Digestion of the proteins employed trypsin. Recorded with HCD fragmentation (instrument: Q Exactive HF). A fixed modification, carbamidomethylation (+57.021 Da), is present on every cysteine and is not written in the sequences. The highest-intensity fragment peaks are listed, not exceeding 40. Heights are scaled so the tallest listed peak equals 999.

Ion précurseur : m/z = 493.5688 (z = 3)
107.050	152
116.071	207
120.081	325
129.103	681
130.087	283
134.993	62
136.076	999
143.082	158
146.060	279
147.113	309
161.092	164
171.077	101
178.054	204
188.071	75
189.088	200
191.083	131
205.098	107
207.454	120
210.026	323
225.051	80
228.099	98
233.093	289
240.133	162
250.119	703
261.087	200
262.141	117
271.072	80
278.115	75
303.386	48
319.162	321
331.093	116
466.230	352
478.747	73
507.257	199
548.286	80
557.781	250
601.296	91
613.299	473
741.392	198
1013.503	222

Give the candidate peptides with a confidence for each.
1. NYSTGSQKFFGDK [99%]

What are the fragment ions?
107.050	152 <?>
116.071	207 <?>
120.081	325 <imm F>
129.103	681 <y1-H2O>
130.087	283 <y1-NH3>
134.993	62 <?>
136.076	999 <imm Y>
143.082	158 <?>
146.060	279 <?>
147.113	309 <y1>
161.092	164 <internal-ST-CO>
171.077	101 <internal-ST-H2O>
178.054	204 <?>
188.071	75 <?>
189.088	200 <internal-ST>
191.083	131 <?>
205.098	107 <internal-FG>
207.454	120 <?>
210.026	323 <?>
225.051	80 <?>
228.099	98 <?>
233.093	289 <?>
240.133	162 <?>
250.119	703 <a2>
261.087	200 <b2-NH3>
262.141	117 <y2>
271.072	80 <?>
278.115	75 <b2>
303.386	48 <?>
319.162	321 <y3>
331.093	116 <?>
466.230	352 <y4>
478.747	73 <y8^2+>
507.257	199 <y9^2+>
548.286	80 <?>
557.781	250 <y10^2+>
601.296	91 <y11^2+>
613.299	473 <y5>
741.392	198 <y6>
1013.503	222 <y9>